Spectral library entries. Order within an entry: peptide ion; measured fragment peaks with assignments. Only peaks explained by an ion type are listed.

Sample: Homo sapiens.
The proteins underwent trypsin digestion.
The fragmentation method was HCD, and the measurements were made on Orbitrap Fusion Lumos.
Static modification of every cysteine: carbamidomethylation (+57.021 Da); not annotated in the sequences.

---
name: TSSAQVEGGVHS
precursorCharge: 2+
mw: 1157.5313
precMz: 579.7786
mz_array: [110.071,161.093,189.086,225.098,243.110,329.150,456.223,585.268,684.334,795.370,812.395,883.435,970.466]
intensity_array: [0.25,0.62,0.41,0.34,1.00,0.36,0.73,0.81,0.95,0.83,0.59,0.70,0.90]
label: ["immonium H","a2","b2","y2-H2O","y2","b4-H2O","y5","y6","y7","y8-NH3","y8","y9","y10"]
Confidence: almost certain, 99%

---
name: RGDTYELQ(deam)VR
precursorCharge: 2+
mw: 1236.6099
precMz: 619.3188
mz_array: [102.055,136.076,175.120,257.163,274.190,329.157,516.319,610.803,705.286,722.311,835.389,909.472,947.417,964.444,1063.511,1081.516]
intensity_array: [0.15,0.20,0.46,0.10,0.80,0.30,0.17,0.69,0.11,0.21,0.17,0.27,0.17,1.00,0.14,0.19]
label: ["immonium E","immonium Y","y1","y2-NH3","y2","b3","y4","parent-NH3^2+","b6-NH3","b6","b7","y7","b8-NH3","b8","b9","y9"]
Confidence: almost certain, 99%

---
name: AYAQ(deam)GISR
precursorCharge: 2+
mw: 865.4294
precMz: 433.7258
mz_array: [136.077,143.119,171.114,175.121,201.088,201.124,207.115,235.110,245.128,258.111,262.154,375.243,415.233,543.291,561.304,614.328,632.343,795.405]
intensity_array: [0.63,0.15,0.03,0.12,0.04,0.03,0.67,0.26,0.07,0.06,0.04,0.03,0.03,0.07,0.33,0.03,1.00,0.06]
label: ["immonium Y","internal-GI-CO","internal-GI","y1","internal-AQ(deam)","internal-IS","a2","b2","y2-NH3","internal-AQ(deam)G","y2","y3","y4-NH3","y5-H2O","y5","y6-H2O","y6","y7"]
Confidence: almost certain, 99%

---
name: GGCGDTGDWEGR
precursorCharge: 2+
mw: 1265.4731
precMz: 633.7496
mz_array: [133.044,232.141,275.082,333.088,547.269,719.317,820.367,935.390,992.412]
intensity_array: [0.48,0.54,0.37,0.32,0.83,0.68,0.83,0.51,1.00]
label: ["immonium C(cam)","y2","b3","internal-CGD","y4","y6","y7","y8","y9"]
Confidence: almost certain, 99%